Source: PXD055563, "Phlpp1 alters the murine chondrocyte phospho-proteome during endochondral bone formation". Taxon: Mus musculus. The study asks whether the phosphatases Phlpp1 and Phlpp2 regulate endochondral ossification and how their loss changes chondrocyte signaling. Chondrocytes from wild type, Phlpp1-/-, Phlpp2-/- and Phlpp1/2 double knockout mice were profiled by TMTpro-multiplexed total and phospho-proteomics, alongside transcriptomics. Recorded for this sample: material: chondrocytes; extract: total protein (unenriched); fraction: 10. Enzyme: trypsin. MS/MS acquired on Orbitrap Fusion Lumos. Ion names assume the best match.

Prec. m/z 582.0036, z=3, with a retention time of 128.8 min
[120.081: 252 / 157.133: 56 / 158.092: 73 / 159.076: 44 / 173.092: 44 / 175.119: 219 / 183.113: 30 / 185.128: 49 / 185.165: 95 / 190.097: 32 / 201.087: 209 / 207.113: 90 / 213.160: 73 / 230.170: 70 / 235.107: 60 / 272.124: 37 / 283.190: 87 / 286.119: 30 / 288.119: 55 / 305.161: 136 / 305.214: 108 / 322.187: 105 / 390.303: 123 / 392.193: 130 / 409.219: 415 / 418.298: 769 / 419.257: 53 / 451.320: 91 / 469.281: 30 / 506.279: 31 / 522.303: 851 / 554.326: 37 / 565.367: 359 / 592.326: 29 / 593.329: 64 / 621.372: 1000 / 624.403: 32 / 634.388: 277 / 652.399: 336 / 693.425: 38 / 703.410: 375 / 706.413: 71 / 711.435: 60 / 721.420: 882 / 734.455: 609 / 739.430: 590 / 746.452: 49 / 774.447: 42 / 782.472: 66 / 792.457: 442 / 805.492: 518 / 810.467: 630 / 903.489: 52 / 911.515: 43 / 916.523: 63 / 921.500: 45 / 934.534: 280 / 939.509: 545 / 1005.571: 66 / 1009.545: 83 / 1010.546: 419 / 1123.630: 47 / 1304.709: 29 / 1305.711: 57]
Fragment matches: 120.081 F immonium; 157.133 internal-AL-28; 158.092 y1-17; 159.076 internal-SA; 173.092 internal-AE-28; 175.119 y1; 185.128 internal-AL; 185.165 internal-LV-28; 201.087 internal-AE; 207.113 internal-FS-28; 213.160 internal-LV; 235.107 internal-FS; 272.124 internal-AEA; 288.119 internal-SAE; 305.161 y2-17; 305.214 cleaved tag; 322.187 y2; 390.303 a1; 392.193 y3-17; 409.219 y3; 418.298 b1; 522.303 y4; 565.367 b2; 621.372 y5; 624.403 a3; 634.388 b3-18; 652.399 b3; 711.435 a4; 721.420 b4-18; 734.455 y6; 739.430 b4; 782.472 a5; 792.457 b5-18; 805.492 y7; 810.467 b5; 911.515 a6; 916.523 y8-18; 921.500 b6-18; 934.534 y8; 939.509 b6; 1005.571 y9; 1010.546 b7; 1123.630 b8
Putative peptide: [+304.2071]-IFSSAEALVLSFR
Reliability: 0.99
Formula: C75[13C]7H131N17[15N]2O22 | Calculated mass: 1742.9892 Da | Matched intensity: 89% | Cleavages seen: 12 of 12 | Observed mass: 1742.989 Da